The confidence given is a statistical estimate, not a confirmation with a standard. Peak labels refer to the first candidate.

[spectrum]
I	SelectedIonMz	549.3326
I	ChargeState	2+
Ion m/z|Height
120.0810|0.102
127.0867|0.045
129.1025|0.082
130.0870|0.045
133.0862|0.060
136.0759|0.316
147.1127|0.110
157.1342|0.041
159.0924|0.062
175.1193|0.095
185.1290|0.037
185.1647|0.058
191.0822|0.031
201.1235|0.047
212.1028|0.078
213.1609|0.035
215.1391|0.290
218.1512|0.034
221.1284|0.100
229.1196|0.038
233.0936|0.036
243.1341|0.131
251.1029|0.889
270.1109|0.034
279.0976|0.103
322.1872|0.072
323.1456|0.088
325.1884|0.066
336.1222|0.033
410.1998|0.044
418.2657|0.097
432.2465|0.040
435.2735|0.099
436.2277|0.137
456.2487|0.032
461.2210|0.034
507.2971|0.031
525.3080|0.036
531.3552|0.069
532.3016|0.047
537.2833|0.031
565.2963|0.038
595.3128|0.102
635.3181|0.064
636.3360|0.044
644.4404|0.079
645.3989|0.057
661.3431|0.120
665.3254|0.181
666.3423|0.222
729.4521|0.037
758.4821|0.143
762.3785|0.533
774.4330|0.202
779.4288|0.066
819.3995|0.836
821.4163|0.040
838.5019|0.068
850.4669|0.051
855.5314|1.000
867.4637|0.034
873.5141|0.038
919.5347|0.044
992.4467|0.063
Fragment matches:
y1	147.1127
y2	218.1512
y4	418.2657
y5	531.3552
y6	644.4404
y7	758.4821
y8	855.5314
b2	243.1341
y1-H2O	129.1025
y1-NH3	130.0870
y2-NH3	201.1235
y8-NH3	838.5019
b4-H2O	436.2277
a2	215.1391
internal PNL	325.1884
internal PNLLS	525.3080
Suggested sequence: LEPNLLSLAK, 0.99
PTMs: none
Formula: C50H88N12O15
Precursor error: +1.3 ppm
Cleavages seen: 7 of 9
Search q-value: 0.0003
Source protein: Uncharacterized protein (SMACR_07792, A0A8S8ZM22)
Species: Sordaria macrospora
Precursor neutral mass: 1096.651 Da
Residues the ladder does not order: L1-E2, S7-L8

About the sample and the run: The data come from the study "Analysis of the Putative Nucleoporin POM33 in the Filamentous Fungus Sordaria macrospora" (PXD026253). The sample material stems from Sordaria macrospora. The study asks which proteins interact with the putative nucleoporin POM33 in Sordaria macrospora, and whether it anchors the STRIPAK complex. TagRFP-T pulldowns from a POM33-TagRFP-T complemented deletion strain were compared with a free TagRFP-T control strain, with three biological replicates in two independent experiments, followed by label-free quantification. Sample conditions: material: mycelium; medium: biomalt maize medium (BMM), liquid; time: 3 days growth; extract: anti-TagRFP-T pulldown, in-gel tryptic digest. enzyme=trypsin. Instrument for these spectra: Q Exactive HF. The software merged each recognised isotope cluster into one peak at charge 1.